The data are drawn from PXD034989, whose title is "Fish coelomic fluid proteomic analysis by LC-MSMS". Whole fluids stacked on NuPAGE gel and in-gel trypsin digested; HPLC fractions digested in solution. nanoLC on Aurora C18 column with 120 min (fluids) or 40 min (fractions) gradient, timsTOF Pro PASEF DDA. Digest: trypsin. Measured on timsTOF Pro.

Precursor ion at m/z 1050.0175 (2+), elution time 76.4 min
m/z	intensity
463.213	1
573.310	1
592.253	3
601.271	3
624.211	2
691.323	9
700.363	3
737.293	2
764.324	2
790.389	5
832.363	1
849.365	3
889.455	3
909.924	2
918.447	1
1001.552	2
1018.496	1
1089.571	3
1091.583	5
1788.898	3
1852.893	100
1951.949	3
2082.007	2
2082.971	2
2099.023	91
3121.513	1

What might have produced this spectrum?
FVPLDQM[Oxidation]YSLVVVEDNSK
Match confidence: 0.99

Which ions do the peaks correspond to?
| m/z | ion |
|---|---|
| 463.213 | y4 |
| 592.253 | y5 |
| 691.323 | y6 |
| 790.389 | y7 |
| 889.455 | y8 |
| 1089.571 | y10 |
| 1852.893 | y16 |
| 1951.949 | y17 |
| 700.363 | b6 |
| 1788.898 | y16-CH4SO |
| 2099.023 | precursor |
| 764.324 | int. PLDQM[Oxidation]Y |

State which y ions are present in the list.
y4, y5, y6, y7, y8, y10, y16 and y17.

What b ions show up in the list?
b6.

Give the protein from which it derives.
Alpha-2-macroglobulin-like (LOC113054717, A0A6P6KVE8, Carassius auratus), residues 170 to 187 (shared; other genes: 1).

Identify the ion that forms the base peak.
It is y16 at m/z 1852.893: the last 16 residues (PLDQMYSLVVVEDNSK), charge 1+.